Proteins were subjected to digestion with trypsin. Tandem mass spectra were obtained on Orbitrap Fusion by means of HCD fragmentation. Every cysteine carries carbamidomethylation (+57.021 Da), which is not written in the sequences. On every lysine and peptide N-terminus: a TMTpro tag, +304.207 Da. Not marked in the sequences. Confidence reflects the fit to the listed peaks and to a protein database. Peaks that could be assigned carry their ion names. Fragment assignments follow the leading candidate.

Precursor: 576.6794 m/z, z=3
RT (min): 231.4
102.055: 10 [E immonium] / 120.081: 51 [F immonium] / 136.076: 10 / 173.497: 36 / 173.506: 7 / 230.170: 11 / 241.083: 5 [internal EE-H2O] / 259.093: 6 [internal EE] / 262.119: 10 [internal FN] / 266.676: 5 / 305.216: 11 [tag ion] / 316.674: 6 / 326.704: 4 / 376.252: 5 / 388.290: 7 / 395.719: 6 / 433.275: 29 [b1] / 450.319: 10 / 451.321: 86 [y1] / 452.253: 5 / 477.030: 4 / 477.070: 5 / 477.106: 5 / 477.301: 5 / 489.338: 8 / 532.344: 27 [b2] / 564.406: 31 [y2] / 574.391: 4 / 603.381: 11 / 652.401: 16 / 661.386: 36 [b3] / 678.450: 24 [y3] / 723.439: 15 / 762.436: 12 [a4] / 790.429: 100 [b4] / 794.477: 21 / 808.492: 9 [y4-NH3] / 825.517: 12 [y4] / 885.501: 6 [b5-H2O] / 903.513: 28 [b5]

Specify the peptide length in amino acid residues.
Residue count: 9.

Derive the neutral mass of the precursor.
With 1.00728 as the proton mass, (m/z − 1.00728) × 3 = 1727.016 Da.

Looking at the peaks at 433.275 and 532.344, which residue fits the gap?
The peaks are 99.069 apart, matching valine (V) with residue mass 99.068.

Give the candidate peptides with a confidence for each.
{"QVEEIFNLK": "99%"}

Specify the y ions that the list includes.
y1, y2, y3 and y4.

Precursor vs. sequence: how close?
That is an error of +2.8 ppm, since the calculated m/z is 576.6778.